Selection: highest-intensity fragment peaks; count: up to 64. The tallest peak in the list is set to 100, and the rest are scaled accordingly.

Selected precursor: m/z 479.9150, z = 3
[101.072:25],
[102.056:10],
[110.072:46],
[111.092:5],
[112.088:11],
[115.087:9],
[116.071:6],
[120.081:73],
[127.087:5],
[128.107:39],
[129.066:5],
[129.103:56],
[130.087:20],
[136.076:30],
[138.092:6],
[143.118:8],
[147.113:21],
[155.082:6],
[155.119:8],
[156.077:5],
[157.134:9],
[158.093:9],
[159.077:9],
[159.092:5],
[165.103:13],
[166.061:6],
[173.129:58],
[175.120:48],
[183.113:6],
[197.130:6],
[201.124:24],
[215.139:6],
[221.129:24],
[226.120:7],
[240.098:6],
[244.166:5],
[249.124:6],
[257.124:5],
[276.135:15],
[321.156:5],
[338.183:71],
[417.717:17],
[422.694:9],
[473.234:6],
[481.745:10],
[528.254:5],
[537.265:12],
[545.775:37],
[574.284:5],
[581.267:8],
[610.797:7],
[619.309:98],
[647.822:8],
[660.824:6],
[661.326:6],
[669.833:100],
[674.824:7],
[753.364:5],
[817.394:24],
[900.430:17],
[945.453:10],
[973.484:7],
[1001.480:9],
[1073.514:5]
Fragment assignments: 669.833 (y11^2), 619.309 (y10^2), 120.081 (Imm-F), 338.183 (y2), 173.129 (a2), 175.120 (y1), 545.775 (y9^2), 136.076 (Imm-Y), 101.072 (Imm-Q), 201.124 (b2), 817.394 (y7-17), 221.129 (int(TF-28)), 417.717 (y7^2), 276.135 (int(FQ)), 537.265 (y9-17^2), 112.088 (Imm-R-17), 481.745 (y8^2), 102.056 (Imm-E), 945.453 (y8-17), 158.093 (y1-17), 581.267 (y5), 610.797 (y10-17^2), 226.120 (int(QP)), 473.234 (y8-17^2), 183.113 (b2-18), 661.326 (y11-17^2), 249.124 (int(TF)), 660.824 (y11-18^2), 257.124 (int(QQ)), 1073.514 (y9-17), 321.156 (y2-17)
Leading candidate: VTFQQPRGGEYR [secure, 99%]
Mods: none | Chemical formula: C63H96N20O19 | Theoretical neutral mass: 1436.7161 Da | Mass error: +4.9 ppm | Matched intensity: 67%

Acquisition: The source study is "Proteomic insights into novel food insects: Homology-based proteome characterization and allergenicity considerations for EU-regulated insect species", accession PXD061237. Sample conditions: material: dried whole insect powder. Digested with trypsin. Measured on Q Exactive HF.